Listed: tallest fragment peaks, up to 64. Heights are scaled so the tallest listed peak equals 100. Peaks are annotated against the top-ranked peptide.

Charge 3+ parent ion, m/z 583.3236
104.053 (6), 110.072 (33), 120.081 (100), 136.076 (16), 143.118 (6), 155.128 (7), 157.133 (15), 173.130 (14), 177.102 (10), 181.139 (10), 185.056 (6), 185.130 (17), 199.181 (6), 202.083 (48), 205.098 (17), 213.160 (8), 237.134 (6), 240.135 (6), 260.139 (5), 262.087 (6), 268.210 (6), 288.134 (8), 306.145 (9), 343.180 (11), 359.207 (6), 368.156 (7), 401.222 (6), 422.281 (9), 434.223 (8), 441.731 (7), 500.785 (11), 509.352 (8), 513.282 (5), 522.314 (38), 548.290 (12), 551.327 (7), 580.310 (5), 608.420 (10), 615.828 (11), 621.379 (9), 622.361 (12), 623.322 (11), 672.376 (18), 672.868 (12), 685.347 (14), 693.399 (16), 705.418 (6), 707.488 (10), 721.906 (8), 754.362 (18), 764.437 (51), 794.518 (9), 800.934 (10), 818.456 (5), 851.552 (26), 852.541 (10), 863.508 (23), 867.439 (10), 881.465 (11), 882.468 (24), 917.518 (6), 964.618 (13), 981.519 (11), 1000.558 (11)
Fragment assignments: 181.139 is y1 | 422.281 is y4 | 551.327 is y5 | 622.361 is y6 | 693.399 is y7 | 764.437 is y8 | 863.508 is y9 | 1000.558 is y10 | 500.785 is y10^2 | 615.828 is y12^2 | 672.376 is y13^2 | 721.906 is y14^2 | 800.934 is y16^2 | 205.098 is b2 | 306.145 is b3 | 288.134 is b3-18 | 867.439 is b8-18 | 434.223 is b8-18^2 | 177.102 is a2 | 213.160 is int(VL) | 237.134 is int(HV) | 368.156 is int(TEH) | 110.072 is immonium H | 120.081 is immonium F
Assignment: FGTVLTEHVAAAELGAR[Label:13C(6)]
Estimated confidence: strong, 90%
Lower-ranked matches: nothing close
Modifications: a heavy SILAC label on R17
Elemental formula: C71[13C]6H124N22O24
Monoisotopic mass: 1746.9360 Da
Precursor error: +7.4 ppm
Matched intensity: 47%
Cleavages seen: 13 of 16
From protein: 5-hydroxymethyl-dUMP N-hydrolase (DNPH1, O43598)
Position in protein: 49-65
Neutral mass: 1746.949 Da

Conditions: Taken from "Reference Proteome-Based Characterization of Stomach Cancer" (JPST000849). Material from Homo sapiens was analysed. Experimental condition: strain: SNU-1; material: cells; health: stomach cancer; fraction: fraction 7. The proteins had been digested by trypsin. The instrument was Q Exactive, and the fragmentation method was HCD.